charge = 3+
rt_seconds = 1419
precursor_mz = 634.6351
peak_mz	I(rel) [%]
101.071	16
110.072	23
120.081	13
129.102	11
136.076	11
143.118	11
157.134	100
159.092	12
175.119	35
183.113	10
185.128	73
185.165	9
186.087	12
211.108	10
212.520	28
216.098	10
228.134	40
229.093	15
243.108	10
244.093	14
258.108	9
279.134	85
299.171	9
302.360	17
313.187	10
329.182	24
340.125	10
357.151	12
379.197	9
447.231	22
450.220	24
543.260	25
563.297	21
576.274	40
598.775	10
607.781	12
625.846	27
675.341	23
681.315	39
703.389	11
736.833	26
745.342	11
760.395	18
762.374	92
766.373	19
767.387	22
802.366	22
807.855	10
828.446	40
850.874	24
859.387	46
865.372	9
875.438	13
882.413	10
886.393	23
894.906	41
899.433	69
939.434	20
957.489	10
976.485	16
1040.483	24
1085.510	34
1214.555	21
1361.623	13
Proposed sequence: IANNQFEWHSVENASR
Estimated probability: 0.99
Elemental formula: C82H120N26O27
Matched intensity: 64%
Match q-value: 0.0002
Neutral mass: 1900.883 Da
Specificity: one end was not made by the enzyme
Order not shown by the fragments: N13-S15
Peak labels:
ion	m/z
y1	175.119
y4	447.231
y5	576.274
y6	675.341
y7	762.374
y8	899.433
y8^2	450.220
y9	1085.510
y9^2	543.260
y10	1214.555
y10^2	607.781
y11	1361.623
y11^2	681.315
y12^2	745.342
y13^2	802.366
y14^2	859.387
y15^2	894.906
b2	185.128
b3	299.171
y8-NH3	882.413
y10-H2O^2	598.775
y12-NH3^2	736.833
y14-NH3^2	850.874
y15-NH3^2	886.393
a2	157.134
AN internal	186.087
EN-CO internal	216.098
NN internal	229.093
NQ internal	243.108
EN internal	244.093
NNQ internal	357.151
imm. Q	101.071
imm. H	110.072
imm. F	120.081
imm. W	159.092

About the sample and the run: Sample organism: Legionella pneumophila. Protease: trypsin. Tandem mass spectra were obtained on Q Exactive by means of HCD fragmentation.